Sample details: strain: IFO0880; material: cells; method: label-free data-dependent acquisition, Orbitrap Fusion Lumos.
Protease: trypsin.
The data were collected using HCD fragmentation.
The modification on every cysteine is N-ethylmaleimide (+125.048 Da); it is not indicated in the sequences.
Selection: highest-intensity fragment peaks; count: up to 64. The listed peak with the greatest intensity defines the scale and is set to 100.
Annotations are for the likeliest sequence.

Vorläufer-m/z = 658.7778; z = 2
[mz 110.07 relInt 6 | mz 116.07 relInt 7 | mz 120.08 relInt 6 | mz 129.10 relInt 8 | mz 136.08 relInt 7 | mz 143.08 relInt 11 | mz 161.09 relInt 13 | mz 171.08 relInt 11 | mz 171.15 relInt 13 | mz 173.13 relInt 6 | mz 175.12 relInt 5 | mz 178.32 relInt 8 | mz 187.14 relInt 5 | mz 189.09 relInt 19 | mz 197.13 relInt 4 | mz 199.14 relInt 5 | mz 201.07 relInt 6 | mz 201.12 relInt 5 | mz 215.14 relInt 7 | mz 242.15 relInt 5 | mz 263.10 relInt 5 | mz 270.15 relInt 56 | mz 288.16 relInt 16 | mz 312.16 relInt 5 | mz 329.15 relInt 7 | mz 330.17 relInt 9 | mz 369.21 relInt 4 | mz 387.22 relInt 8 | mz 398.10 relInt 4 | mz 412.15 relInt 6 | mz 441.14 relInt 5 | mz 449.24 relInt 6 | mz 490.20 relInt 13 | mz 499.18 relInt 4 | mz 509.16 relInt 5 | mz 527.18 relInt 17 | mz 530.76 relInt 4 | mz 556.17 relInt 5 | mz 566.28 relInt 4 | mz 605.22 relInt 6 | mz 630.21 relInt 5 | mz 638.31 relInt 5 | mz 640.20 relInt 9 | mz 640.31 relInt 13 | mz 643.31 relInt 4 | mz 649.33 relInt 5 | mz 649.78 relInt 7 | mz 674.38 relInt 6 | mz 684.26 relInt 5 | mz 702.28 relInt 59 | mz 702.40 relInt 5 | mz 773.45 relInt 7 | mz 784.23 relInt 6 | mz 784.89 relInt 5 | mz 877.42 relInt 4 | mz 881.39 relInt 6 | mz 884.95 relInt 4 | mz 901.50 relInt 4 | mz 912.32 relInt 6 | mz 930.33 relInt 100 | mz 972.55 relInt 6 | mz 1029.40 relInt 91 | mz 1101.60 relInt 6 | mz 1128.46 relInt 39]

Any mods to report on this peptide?
No, none.

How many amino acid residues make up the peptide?
Residues: 10.

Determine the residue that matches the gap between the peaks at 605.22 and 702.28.
For a gap of 97.06, the match is proline (P), with residue mass 97.05.

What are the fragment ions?
490.20 y3 +CDK, 605.22 y4 +D, 702.28 y5 +P, 930.33 y6 +C, 1029.40 y7 +V, 1128.46 y8 +V, 189.09 b2 +ST, 288.16 b3 +V, 387.22 b4 +V, 129.10 y1-H2O, 684.26 y5-H2O, 912.32 y6-H2O, 171.08 b2-H2O, 270.15 b3-H2O, 369.21 b4-H2O, 161.09 a2, 649.78 prec-H2O 2+, 171.15 internal VV-CO, 173.13 internal TV-CO, 199.14 internal VV, 201.12 internal TV, 441.14 internal CPD, 556.17 internal PDCD

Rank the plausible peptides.
STVVCPDCDK 99%